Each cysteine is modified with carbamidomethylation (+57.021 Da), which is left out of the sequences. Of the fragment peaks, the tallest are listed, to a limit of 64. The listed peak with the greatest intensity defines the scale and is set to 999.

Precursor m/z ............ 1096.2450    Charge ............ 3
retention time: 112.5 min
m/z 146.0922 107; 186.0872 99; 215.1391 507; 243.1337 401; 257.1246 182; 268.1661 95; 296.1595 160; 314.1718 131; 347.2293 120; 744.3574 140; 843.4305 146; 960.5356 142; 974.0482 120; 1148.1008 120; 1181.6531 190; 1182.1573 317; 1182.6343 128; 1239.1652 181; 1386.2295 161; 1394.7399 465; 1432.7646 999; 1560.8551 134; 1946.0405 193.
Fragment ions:
m/z 186.0872: int(GQ)
m/z 215.1391: a2
m/z 243.1337: b2
m/z 257.1246: int(AGQ)
m/z 296.1595: b3-18
m/z 314.1718: b3
m/z 347.2293: y3
m/z 960.5356: y9
m/z 1181.6531: y23^2
m/z 1182.1573: y23^2 M+1
m/z 1239.1652: y24^2
m/z 1386.2295: y27-17^2
m/z 1394.7399: y27^2
m/z 1432.7646: y13
m/z 1560.8551: y14
m/z 1946.0405: y19
Sequences that fit:
#1 ELAGQPDVDGFLVGGASLKPEFVDIINSATVK | good, 90%
Modifications: none
Chemical formula: C148H236N36O48
Monoisotopic mass: 3285.7133 Da
Precursor error: -0.0 ppm
Explained intensity: 84%
Cleavages seen: 10 of 31
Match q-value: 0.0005
Organism: Cajanus cajan
Neutral mass: 3285.713 Da
Order taken from the database: E1-L2, G4-Q5, P6-V8, G10-V13, G14-L18, P20-V23, D24-A29, T30-K32

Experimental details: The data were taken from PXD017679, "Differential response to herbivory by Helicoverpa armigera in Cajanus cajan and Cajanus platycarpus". The biological material was derived from Cajanus cajan. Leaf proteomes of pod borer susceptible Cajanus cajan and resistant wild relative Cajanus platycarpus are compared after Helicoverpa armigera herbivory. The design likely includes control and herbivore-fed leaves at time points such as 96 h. Conditions of this sample: material: leaf. Protease: trypsin. Data acquired on Q Exactive HF.